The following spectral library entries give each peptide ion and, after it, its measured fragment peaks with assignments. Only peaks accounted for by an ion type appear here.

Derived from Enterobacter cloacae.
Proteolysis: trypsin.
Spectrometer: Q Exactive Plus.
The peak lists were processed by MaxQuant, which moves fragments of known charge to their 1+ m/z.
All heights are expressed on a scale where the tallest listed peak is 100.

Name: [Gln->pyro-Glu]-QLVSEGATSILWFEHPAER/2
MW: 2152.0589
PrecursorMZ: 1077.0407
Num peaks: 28
169.097 8 int PA
175.119 15 y1
199.072 9 int SE-H2O
217.082 7 int SE
274.104 27 int SEG
324.191 17 b3
393.213 12 b4-H2O
411.224 12 b4
472.253 81 y4
522.256 15 b5-H2O
540.268 11 b5
597.289 37 b6
609.312 56 y5
668.329 38 b7
738.354 35 y6
751.368 13 b8-H2O
769.375 30 b8
838.398 15 b9-H2O
885.423 69 y7
951.482 19 b10-H2O
1071.502 94 y8
1184.588 100 y9
1297.671 28 y10
1384.703 46 y11
1485.755 37 y12
1556.787 10 y13
1613.814 42 y14
1829.900 12 y16
Est. probability: 99%

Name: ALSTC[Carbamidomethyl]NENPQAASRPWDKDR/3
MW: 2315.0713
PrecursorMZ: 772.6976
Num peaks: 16
175.120 20 y1
185.128 14 b2
355.198 3 b4-H2O
418.243 20 y3
601.311 3 y10^2
770.889 29 y13^2
816.412 5 y6
826.899 7 y14-NH3^2
963.937 5 y16-NH3^2
1426.723 75 y12
1669.814 22 y14
1943.886 69 y16
2044.927 21 y17
2113.968 9 y18-H2O
2114.960 15 y18-NH3
2131.957 100 y18
Est. probability: 99%

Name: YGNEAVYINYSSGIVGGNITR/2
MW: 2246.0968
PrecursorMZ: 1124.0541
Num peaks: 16
175.119 10 y1
335.136 8 b3
518.187 9 b5-NH3
535.218 9 b5
617.342 20 y6
634.283 10 b6
716.405 15 y7
780.321 10 b7-NH3
886.513 8 y9
955.526 12 y10-H2O
1060.575 39 y11
1223.640 18 y12
1337.684 93 y13
1450.769 58 y14
1613.833 100 y15
1712.896 25 y16
Est. probability: 99%

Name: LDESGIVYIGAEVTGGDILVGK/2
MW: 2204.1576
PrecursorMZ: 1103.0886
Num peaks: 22
204.134 13 y2
258.145 8 int SGI
303.203 9 y3
416.288 11 y4
474.221 7 a5
484.203 8 b5-H2O
502.215 21 b5
529.371 9 y5
587.304 14 a6
597.291 7 b6-H2O
615.297 17 b6
656.365 7 y14-NH3^2
714.368 14 b7
758.444 14 y8
877.433 18 b8
958.563 13 y10
1087.604 15 y11
1158.635 17 y12
1215.659 100 y13
1328.742 44 y14
1491.807 69 y15
1590.875 39 y16
Est. probability: 99%